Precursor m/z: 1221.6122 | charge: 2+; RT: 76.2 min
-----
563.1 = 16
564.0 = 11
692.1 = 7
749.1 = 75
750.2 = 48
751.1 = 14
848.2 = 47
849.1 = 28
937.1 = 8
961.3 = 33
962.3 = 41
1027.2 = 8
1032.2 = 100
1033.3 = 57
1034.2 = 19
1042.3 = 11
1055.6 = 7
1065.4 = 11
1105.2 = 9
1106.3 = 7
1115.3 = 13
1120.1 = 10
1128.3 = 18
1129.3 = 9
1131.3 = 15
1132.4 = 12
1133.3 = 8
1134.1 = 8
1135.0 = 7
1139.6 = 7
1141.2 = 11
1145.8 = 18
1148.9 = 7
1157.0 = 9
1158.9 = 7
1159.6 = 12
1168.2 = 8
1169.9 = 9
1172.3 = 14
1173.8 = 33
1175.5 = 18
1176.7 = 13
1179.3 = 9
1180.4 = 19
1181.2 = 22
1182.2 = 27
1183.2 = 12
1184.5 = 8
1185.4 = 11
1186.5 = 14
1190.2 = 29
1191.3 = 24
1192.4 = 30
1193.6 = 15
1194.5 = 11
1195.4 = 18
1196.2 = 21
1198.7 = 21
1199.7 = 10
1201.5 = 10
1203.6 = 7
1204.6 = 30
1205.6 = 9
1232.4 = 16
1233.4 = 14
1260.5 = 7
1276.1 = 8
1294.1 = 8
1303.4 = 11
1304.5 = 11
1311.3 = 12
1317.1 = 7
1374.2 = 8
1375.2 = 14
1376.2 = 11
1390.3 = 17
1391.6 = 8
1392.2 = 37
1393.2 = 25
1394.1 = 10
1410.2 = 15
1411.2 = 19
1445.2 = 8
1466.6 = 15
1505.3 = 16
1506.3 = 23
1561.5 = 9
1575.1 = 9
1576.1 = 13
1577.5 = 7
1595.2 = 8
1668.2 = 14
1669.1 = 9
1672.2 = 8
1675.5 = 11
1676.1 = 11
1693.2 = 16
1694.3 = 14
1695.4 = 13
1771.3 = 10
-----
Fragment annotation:
ion	m/z
y5	563.1
y6 +E	692.1
y7 +G	749.1
y8 +V	848.2
y9 +I	961.3
y10 +A	1032.2
y11 +V	1131.3
y12 +T	1232.4
y13 +A	1303.4
y21++	1065.4
b9	937.1
b13	1311.3
b14 +V	1410.2
b12-H2O	1192.4
b16-NH3	1577.5
y8 13C	849.1
y10 13C	1033.3
y11 13C	1132.4
y12 13C	1233.4
y13 13C	1304.5
ID: NVVDGSTTYDSATVAIVGEGFLAR
Estimated probability: 0.99
PTMs: none | Chemical formula: C106H168N28O38 | Precursor mass error: +1.0 ppm | Matched intensity: 32% | Observed mass: 2441.210 Da

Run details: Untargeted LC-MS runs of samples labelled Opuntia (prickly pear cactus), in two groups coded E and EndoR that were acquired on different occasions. Protein digestion was performed with trypsin. The fragmentation method was CID. Fragments were measured at unit resolution, so match them within 0.5 m/z.